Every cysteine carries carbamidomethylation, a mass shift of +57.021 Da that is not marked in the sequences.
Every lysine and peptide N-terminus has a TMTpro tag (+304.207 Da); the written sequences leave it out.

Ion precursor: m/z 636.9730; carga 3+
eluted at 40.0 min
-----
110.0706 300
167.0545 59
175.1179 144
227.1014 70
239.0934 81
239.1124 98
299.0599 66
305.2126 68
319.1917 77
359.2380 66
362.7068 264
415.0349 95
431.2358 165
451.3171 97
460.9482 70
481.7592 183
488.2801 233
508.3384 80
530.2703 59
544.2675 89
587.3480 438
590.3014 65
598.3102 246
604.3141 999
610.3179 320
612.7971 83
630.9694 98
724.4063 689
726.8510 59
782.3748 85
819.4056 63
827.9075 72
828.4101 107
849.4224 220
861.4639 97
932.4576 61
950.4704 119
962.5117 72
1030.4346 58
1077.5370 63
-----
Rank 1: S[Phospho]TSATDTHHVELAR, low; or STS[Phospho]ATDTHHVELAR, very low; or ST[Phospho]SATDTHHVELAR, very low; or STSAT[Phospho]DTHHVELAR, very low
Measured neutral mass: 1907.897 Da
Ion assignments for the first candidate: y1 +R = 175.1179; y3 +LA = 359.2380; y4 +E = 488.2801; y5 +V = 587.3480; y6 +H = 724.4063; y6++ = 362.7068; y7 +H = 861.4639; y7++ = 431.2358; y8 +T = 962.5117; y8++ = 481.7592; y9 +D = 1077.5370; y9-H2O++ = 530.2703; b6-H3PO4 = 849.4224; b7-H3PO4 = 950.4704; b7-H2O = 1030.4346; b8-H3PO4++ = 544.2675; b9-H3PO4++ = 612.7971; b11-H3PO4++ = 726.8510; p-H3PO4+++ = 604.3141; p-H2O+++ = 630.9694; int(TH) = 239.1124; H immonium = 110.0706; whole tag = 305.2126

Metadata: Sample details: fraction: 1. Digestion protease: trypsin. How were the ions fragmented? By HCD.